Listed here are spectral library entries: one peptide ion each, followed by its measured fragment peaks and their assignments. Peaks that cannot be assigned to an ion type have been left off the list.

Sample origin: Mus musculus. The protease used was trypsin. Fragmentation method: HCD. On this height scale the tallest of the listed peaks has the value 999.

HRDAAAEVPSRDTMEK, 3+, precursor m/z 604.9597
102.055 ... 241 <E immonium>,
104.053 ... 101 <M immonium>,
110.072 ... 179 <H immonium>,
129.102 ... 524 <y(1)-H2O>,
130.086 ... 514 <y(1)-NH3>,
143.082 ... 53 <internal-AA>,
147.113 ... 518 <y(1)>,
201.087 ... 52 <internal-AE>,
205.101 ... 61 <b(3)++>,
240.620 ... 96 <b(4)++>,
258.145 ... 241 <y(2)-H2O>,
276.138 ... 141 <b(5)++>,
276.155 ... 90 <y(2)>,
294.167 ... 95 <b(2)>,
311.656 ... 289 <b(6)++>,
376.177 ... 495 <b(7)++>,
409.196 ... 99 <b(3)>,
425.711 ... 69 <b(8)++>,
473.722 ... 60 <y(8)-NH3++>,
480.231 ... 65 <b(4)>,
482.231 ... 211 <y(8)++>,
508.243 ... 80 <y(4)>,
523.274 ... 53 <a(5)>,
531.767 ... 119 <y(9)++>,
551.270 ... 195 <b(5)>,
594.314 ... 92 <a(6)>,
622.305 ... 366 <b(6)>,
653.318 ... 200 <b(12)++>,
688.308 ... 73 <internal-PSRDTM>,
694.837 ... 92 <b(13)-H2O++>,
703.845 ... 69 <b(13)++>,
723.354 ... 298 <a(7)>,
734.322 ... 70 <b(7)-NH3>,
751.348 ... 999 <b(7)>,
769.361 ... 145 <b(14)++>,
822.420 ... 127 <a(8)>,
833.885 ... 251 <b(15)++>,
850.417 ... 146 <b(8)>,
866.400 ... 55 <y(7)>,
945.448 ... 108 <y(8)-H2O>,
946.435 ... 118 <y(8)-NH3>,
963.457 ... 636 <y(8)>
Confidence: 0.99

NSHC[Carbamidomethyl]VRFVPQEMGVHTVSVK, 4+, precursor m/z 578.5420
102.055 ... 99 <E immonium>,
104.053 ... 152 <M immonium>,
110.072 ... 999 <H immonium>,
120.081 ... 88 <F immonium>,
129.103 ... 641 <y(1)-H2O>,
130.087 ... 530 <y(1)-NH3>,
147.113 ... 578 <y(1)>,
157.097 ... 55 <internal-GV>,
173.129 ... 53 <internal-TV-CO>,
174.088 ... 104 <a(2)>,
198.124 ... 103 <internal-PQ-CO>,
201.124 ... 78 <internal-TV>,
202.083 ... 60 <b(2)>,
225.099 ... 74 <internal-SH>,
226.119 ... 302 <internal-PQ>,
239.114 ... 90 <internal-HT>,
246.181 ... 72 <y(2)>,
326.693 ... 67 <y(6)-H2O++>,
333.213 ... 128 <y(3)>,
335.698 ... 145 <y(6)++>,
355.161 ... 317 <internal-PQE>,
377.675 ... 85 <b(6)++>,
432.282 ... 80 <y(4)>,
451.209 ... 109 <b(7)++>,
500.743 ... 131 <b(8)++>,
533.330 ... 180 <y(5)>,
613.298 ... 62 <b(10)++>,
670.389 ... 160 <y(6)>,
677.820 ... 60 <b(11)++>,
678.321 ... 68 <b(11)++ isotope>,
771.851 ... 60 <b(13)++>,
826.479 ... 104 <y(8)>,
972.484 ... 68 <a(8)>,
1000.478 ... 147 <b(8)>
Confidence: 0.99

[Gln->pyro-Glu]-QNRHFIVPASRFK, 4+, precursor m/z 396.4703
110.072 ... 250 <H immonium>,
112.087 ... 52 <R-NH3 immonium>,
120.081 ... 999 <F immonium>,
129.102 ... 300 <y(1)-H2O>,
130.086 ... 180 <y(1)-NH3>,
141.102 ... 93 <internal-PA-CO>,
147.113 ... 192 <y(1)>,
169.097 ... 79 <internal-PA>,
233.165 ... 140 <internal-FI-CO>,
244.140 ... 31 <internal-SR>,
260.125 ... 90 <b(4)++>,
261.160 ... 55 <internal-FI>,
294.181 ... 28 <y(2)>,
333.659 ... 261 <b(5)++>,
353.206 ... 258 <y(6)++>,
354.189 ... 27 <a(3)>,
382.183 ... 171 <b(3)>,
390.201 ... 200 <b(6)++>,
412.230 ... 59 <internal-PASR>,
433.256 ... 34 <y(3)-NH3>,
439.736 ... 72 <b(7)++>,
491.248 ... 49 <a(4)>,
519.242 ... 398 <b(4)>,
519.304 ... 35 <y(4)-H2O>,
520.288 ... 44 <y(4)-NH3>,
537.314 ... 179 <y(4)>,
591.326 ... 35 <y(5)-NH3>,
608.351 ... 249 <y(5)>,
638.315 ... 36 <a(5)>,
666.310 ... 187 <b(5)>,
688.377 ... 32 <y(6)-NH3>,
705.404 ... 187 <y(6)>,
751.398 ... 58 <a(6)>,
779.395 ... 85 <b(6)>
Confidence: 0.99